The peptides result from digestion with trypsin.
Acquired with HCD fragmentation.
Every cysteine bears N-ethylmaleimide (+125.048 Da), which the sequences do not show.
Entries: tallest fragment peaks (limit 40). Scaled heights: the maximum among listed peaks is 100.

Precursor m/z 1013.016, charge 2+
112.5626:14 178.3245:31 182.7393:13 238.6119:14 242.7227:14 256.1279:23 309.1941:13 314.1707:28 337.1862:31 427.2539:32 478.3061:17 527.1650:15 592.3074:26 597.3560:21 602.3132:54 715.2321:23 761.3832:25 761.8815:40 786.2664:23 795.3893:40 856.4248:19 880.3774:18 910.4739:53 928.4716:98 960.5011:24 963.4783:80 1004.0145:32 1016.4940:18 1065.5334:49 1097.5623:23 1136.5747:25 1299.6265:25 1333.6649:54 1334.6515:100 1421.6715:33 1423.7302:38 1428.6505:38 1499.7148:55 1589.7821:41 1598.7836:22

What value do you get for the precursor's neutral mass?
With 1.00728 as the proton mass, (m/z − 1.00728) × 2 = 2024.017 Da.

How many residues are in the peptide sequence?
The peptide has 19 residues.

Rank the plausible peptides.
#1 Q(deam)AILVAEYAHPTQPGEATK (good)

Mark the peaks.
y9+ at 928.47, y14+ at 1499.71, y6+ at 602.31, y9-H2O+ at 910.47, y10+ at 1065.53, y13+ at 1428.65, b13+ at 1423.73, b4+ at 427.25, parent-H2O++ at 1004.01, b3+ at 314.17, y11+ at 1136.57, y12+ at 1299.63, b9+ at 960.50, b10+ at 1097.56, y15+ at 1598.78, b6+ at 597.36, y16++ at 856.42

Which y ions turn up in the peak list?
y6, y9, y10, y11, y12, y13, y14, y15 and y16.